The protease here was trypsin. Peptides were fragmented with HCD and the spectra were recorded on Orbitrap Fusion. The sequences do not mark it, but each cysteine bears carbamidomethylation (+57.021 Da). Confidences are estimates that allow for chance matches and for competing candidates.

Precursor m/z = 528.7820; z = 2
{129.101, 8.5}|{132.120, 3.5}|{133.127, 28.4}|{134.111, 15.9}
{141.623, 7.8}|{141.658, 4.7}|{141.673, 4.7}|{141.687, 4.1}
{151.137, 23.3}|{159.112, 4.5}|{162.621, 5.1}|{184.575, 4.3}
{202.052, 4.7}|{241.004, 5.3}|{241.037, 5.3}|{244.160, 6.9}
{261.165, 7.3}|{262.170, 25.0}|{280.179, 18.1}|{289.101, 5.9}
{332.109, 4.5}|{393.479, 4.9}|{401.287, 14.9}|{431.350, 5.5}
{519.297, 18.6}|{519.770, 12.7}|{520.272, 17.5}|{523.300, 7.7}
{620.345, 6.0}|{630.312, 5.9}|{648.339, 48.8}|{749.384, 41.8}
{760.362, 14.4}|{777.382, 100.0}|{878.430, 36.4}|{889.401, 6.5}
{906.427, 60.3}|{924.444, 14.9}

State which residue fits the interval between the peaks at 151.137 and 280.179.
The gap equals 129.042 and corresponds to glutamate (E), which has a residue mass of 129.043.

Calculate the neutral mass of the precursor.
1055.549 Da, the result of (m/z minus 1.00728) times 2.

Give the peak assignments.
133.127 y1-H2O; 134.111 y1-NH3; 151.137 y1; 262.170 y2-H2O; 280.179 y2; 519.297 b4; 520.272 precursor-NH3++; 620.345 a5; 648.339 b5; 749.384 a6; 760.362 b6-NH3; 777.382 b6; 878.430 a7; 889.401 b7-NH3; 906.427 b7

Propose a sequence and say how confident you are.
R(+6.02)INEEEEK(+4.03) [near certain, 99%]

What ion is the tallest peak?
m/z 777.382: b6, the first 6 residues (RINEEE), charge 1+.